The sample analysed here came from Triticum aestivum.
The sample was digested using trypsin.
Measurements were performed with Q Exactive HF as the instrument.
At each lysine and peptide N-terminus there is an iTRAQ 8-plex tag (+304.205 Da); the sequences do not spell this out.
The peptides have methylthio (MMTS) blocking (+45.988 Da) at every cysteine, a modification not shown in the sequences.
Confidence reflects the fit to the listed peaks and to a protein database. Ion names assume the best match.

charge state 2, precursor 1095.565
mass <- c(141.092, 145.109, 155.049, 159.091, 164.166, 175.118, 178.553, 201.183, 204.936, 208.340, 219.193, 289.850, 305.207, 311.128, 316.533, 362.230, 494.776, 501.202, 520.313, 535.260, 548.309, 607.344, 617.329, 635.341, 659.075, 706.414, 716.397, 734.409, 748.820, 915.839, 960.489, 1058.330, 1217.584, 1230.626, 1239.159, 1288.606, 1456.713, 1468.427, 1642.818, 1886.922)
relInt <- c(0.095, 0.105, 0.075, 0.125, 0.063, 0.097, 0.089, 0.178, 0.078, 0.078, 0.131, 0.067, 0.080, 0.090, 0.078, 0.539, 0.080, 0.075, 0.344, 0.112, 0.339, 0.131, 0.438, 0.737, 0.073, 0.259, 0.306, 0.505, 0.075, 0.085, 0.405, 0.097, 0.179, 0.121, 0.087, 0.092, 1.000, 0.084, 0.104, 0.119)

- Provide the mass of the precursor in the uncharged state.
  Mass (neutral) 2189.115 Da, computed as (m/z − 1.00728) × 2.

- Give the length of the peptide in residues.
  Residues: 18.

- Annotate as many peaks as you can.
  1456.71 → y(14)
635.34 → b(3)
362.23 → b(1)
734.41 → b(4)
617.33 → b(3)-H2O
960.49 → y(8)
520.31 → a(2)
548.31 → b(2)
716.40 → b(4)-H2O
706.41 → a(4)
1217.58 → y(11)
607.34 → a(3)
159.09 → imm. W
1230.63 → b(10)
535.26 → y(4)
1642.82 → y(16)
175.12 → y(1)
1288.61 → y(12)

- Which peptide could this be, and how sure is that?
  GWSVPAAGAEPLNTWSSR
Conf.: high
Also possible: none close

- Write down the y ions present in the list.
  y1, y4, y8, y11, y12, y14 and y16.

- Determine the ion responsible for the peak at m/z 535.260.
  Identity of m/z 535.260: y(4) - the last 4 residues (WSSR), charge 1+.

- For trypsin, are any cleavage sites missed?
  No, none.

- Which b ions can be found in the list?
  b1, b2, b3, b4 and b10.